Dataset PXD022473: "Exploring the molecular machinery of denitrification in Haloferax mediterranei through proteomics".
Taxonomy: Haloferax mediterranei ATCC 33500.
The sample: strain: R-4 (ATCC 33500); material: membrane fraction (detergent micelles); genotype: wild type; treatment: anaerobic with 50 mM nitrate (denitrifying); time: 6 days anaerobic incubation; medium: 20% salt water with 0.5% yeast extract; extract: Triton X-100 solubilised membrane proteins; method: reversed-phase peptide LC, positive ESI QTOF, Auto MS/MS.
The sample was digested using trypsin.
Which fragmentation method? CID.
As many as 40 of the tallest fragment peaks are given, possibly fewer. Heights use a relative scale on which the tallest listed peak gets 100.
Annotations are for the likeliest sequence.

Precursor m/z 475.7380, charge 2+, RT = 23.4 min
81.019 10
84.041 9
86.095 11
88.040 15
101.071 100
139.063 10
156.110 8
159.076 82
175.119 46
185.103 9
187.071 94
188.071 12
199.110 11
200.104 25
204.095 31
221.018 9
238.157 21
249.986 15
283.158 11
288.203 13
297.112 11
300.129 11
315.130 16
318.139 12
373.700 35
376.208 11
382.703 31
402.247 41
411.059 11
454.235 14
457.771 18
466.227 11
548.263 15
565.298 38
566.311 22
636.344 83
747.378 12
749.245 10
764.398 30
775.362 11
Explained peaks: 175.119 [y1 +R], 288.203 [y2 +I], 402.247 [y3 +N], 283.158 [y4++ +Y], 636.344 [y5 +A], 764.398 [y6 +Q], 382.703 [y6++], 187.071 [b2 +DA], 315.130 [b3 +Q], 747.378 [y6-NH3], 88.040 [a1], 159.076 [a2], 200.104 [internal-AQ], 86.095 [Imm-L/I], 101.071 [Imm-Q]
Ranking:
1. DAQAYNIR (confident)
Modified residues: none
Formula: C40H63N13O14
Mass error: -0.3 ppm
Measured neutral mass: 949.461 Da